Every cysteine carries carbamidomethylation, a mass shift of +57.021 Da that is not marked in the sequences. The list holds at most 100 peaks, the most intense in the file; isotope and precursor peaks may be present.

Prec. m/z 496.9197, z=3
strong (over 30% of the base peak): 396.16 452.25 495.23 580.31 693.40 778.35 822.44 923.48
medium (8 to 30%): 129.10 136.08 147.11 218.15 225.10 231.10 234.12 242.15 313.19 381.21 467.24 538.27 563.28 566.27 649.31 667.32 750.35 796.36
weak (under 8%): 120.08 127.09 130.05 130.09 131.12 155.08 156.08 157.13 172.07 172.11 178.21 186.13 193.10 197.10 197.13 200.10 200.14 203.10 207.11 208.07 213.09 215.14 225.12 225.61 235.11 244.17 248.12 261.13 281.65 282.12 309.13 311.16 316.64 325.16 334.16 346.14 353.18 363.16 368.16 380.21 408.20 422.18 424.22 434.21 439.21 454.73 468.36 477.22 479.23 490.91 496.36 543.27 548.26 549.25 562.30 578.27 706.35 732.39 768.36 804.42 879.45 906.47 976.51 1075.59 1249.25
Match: SHGNVATELQAYAK
Match probability: 0.99
Runners-up: none close
Mods: none
Error: +0.3 ppm
Intensity explained: 85%
Cleavages seen: 12 of 13
Taxon: Trichoplusia ni
Termini: one end was not made by the enzyme
Residues the ladder does not order: S1-H2
Fragment matches:
- 129.10: y1-H2O
- 130.09: y1-NH3
- 136.08: Imm-Y
- 147.11: y1
- 172.07: int(GN)
- 172.11: int(QA-CO)
- 197.10: a2
- 200.10: int(QA)
- 200.14: y2-H2O
- 203.10: int(TE-CO)
- 207.11: int(AY-CO)
- 213.09: int(TE-H2O)
- 218.15: y2
- 225.10: b2
- 231.10: int(TE)
- 235.11: int(AY)
- 242.15: int(LQ)
- 248.12: b5(2+)
- 282.12: b3
- 309.13: int(HGN)
- 313.19: int(LQA)
- 325.16: b7-H2O(2+)
- 334.16: b7(2+)
- 363.16: int(QAY)
- 381.21: y3
- 396.16: b4
- 408.20: int(HGNV)
- 434.21: int(QAYA)
- 452.25: y4
- 467.24: a5
- 477.22: b5-H2O
- 490.91: parent-H2O(3+)
- 495.23: b5
- 538.27: a6
- 548.26: b6-H2O
- 563.28: y5-NH3
- 566.27: b6
- 580.31: y5
- 649.31: b7-H2O
- 667.32: b7
- 693.40: y6
- 768.36: a8
- 778.35: b8-H2O
- 796.36: b8
- 804.42: y7-H2O
- 822.44: y7
- 923.48: y8
- 976.51: y9-H2O
- 1075.59: y10-H2O

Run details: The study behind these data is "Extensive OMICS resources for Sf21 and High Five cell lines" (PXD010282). Organisms in this study: Spodoptera frugiperda and Trichoplusia ni. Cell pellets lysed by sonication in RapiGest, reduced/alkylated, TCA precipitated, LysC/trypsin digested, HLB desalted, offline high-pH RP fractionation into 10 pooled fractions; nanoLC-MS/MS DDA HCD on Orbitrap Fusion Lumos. Sample details: strain: High Five; material: cells; extract: tryptic peptides, high pH reversed-phase prefractionated; method: MaxQuant Andromeda peak list, HCD FTMS. Proteins were proteolysed with trypsin. Where isotope peaks gave a fragment's charge, it was converted to its singly charged m/z.